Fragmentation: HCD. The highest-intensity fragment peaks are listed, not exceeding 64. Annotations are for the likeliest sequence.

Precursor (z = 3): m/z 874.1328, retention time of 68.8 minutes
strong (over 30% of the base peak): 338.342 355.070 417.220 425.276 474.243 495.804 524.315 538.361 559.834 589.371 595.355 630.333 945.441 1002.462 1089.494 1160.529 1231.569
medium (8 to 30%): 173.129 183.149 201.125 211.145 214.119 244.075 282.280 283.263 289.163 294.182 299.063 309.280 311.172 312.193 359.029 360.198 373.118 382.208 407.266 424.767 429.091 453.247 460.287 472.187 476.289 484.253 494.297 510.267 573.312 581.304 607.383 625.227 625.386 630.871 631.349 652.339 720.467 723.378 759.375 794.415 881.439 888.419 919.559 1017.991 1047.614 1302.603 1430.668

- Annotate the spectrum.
  289.163: y3, 360.198: y4, 417.220: y5, 474.243: y6, 573.312: y7, 630.333: y8, 759.375: y9, 888.419: y10, 945.441: y11, 1002.462: y12, 1089.494: y13, 1160.529: y14, 1231.569: y15, 1302.603: y16, 1430.668: y18, 201.125: b2, 494.297: b5-H2O, 607.383: b6-H2O, 720.467: b7-H2O, 173.129: a2, 183.149: internal IP-CO, 211.145: internal IP, 214.119: internal AAA, 294.182: internal PLT-H2O, 311.172: internal PAAA, 312.193: internal PLT, 382.208: internal PAAAA, 425.276: internal IPLT, 453.247: internal PAAAAA, 538.361: internal PLTLL

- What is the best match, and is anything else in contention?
  1. SIPLTLLPAAAAAGAAAASGGEEGVGGAGGR | confident, 99%

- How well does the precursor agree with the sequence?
  The computed m/z is 874.1278; the error is therefore +5.7 ppm.